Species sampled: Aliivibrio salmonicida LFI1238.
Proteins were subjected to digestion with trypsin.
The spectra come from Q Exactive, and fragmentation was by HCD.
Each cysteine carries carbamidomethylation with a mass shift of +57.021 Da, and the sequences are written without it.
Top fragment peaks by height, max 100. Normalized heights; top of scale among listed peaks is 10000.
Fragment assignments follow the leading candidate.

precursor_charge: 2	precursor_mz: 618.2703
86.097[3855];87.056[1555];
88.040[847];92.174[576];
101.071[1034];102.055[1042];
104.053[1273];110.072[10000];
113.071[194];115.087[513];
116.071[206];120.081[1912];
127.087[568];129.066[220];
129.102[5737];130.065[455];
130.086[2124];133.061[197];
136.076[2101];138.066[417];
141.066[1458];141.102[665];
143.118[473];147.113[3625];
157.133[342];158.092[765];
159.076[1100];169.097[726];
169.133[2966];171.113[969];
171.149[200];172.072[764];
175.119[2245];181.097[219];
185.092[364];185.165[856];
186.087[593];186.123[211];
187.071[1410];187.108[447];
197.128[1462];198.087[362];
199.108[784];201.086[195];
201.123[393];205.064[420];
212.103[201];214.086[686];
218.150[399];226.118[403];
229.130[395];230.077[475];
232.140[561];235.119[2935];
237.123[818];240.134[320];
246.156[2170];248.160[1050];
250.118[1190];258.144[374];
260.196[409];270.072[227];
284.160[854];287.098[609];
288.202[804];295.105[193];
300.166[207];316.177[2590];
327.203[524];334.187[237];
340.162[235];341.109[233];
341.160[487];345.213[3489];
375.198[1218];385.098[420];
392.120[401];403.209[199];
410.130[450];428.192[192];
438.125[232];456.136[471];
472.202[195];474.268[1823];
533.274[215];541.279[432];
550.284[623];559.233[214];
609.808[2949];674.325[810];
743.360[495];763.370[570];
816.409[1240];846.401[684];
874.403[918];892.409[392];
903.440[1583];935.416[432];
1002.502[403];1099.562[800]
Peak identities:
* 87.056 = imm. N
* 88.040 = imm. D
* 102.055 = imm. E
* 158.092 = y1-NH3
* 159.076 = a2
* 175.119 = y1
* 187.071 = b2
* 229.130 = y2-NH3
* 246.156 = y2
* 341.109 = b4-NH3
* 375.198 = y3
* 456.136 = b5-NH3
* 474.268 = y4
* 674.325 = y5-H2O
* 763.370 = y6
* 935.416 = y8
Likeliest peptide: ADNGDAW(diox)VEAR
Posterior probability: 40%
Observed mass: 1234.526 Da